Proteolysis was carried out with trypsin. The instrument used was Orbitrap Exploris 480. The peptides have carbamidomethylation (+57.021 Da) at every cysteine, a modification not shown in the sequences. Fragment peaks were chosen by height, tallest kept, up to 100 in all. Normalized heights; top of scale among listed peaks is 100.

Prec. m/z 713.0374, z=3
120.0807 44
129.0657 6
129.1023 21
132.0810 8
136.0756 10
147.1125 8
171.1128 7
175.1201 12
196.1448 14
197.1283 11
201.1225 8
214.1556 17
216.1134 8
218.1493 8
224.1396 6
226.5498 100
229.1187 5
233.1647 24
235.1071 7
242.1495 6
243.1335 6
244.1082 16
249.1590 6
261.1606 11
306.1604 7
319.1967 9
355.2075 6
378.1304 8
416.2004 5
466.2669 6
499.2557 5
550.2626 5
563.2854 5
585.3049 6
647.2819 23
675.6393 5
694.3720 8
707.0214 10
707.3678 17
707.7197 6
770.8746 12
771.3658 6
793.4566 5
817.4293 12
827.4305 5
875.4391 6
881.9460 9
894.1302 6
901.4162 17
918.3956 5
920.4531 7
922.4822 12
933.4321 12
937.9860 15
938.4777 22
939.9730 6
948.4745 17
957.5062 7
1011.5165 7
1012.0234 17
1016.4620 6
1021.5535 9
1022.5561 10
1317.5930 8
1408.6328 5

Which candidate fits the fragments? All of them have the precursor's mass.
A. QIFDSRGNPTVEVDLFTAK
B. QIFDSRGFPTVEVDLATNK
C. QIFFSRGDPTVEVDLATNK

QIFDSRGNPTVEVDLFTAK, choice A.

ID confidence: 0.99
Assigned peaks:
120.0807	F immonium
129.1023	y1-H2O
147.1125	y1
201.1225	y2-NH3
214.1556	a2
218.1493	y2
224.1396	b2-H2O
242.1495	b2
319.1967	y3
466.2669	y4
550.2626	b10-NH3++
694.3720	y6
770.8746	b14-H2O++
771.3658	b14-NH3++
817.4293	y15++
901.4162	b8-NH3
922.4822	y8
948.4745	y17++
1021.5535	y9
1022.5561	y9 iso1